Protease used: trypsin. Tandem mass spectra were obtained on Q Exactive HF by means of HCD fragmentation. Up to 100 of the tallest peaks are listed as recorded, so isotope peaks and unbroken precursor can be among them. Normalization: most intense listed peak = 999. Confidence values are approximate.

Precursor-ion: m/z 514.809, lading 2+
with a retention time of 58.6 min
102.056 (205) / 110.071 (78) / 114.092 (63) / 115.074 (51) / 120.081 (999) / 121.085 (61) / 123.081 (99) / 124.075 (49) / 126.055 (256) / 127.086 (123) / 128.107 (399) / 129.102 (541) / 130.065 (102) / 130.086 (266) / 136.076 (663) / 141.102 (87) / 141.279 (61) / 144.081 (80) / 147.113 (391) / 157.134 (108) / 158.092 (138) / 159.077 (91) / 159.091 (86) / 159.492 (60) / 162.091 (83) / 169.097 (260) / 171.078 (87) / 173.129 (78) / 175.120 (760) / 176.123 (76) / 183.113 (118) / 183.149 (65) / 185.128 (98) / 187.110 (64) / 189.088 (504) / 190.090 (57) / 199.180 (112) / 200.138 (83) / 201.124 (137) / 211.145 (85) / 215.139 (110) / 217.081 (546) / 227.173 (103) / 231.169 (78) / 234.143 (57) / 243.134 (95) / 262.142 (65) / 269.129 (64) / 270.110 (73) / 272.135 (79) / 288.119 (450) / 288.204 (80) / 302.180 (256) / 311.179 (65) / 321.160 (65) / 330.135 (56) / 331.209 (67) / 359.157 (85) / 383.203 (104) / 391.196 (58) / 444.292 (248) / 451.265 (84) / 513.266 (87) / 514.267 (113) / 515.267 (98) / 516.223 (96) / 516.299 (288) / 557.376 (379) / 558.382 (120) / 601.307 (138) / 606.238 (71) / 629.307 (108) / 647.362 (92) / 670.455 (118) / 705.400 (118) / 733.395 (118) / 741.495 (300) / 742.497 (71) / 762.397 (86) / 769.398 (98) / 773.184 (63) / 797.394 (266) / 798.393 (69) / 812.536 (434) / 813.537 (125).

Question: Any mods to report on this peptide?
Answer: No, nothing to report.

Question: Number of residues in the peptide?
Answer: Number of residues: 10.

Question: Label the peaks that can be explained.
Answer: 175.12 = y1, 331.21 = y3, 444.29 = y4, 557.38 = y5, 670.46 = y6, 741.50 = y7, 812.54 = y8, 217.08 = b2, 288.12 = b3, 359.16 = b4, 158.09 = y1-NH3, 270.11 = b3-H2O, 189.09 = a2, 102.06 = imm(E), 176.12 = y1 13C, 190.09 = a2 13C, 558.38 = y5 13C, 742.50 = y7 13C, 813.54 = y8 13C

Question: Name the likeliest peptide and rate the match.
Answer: SEAALILGVR (99%)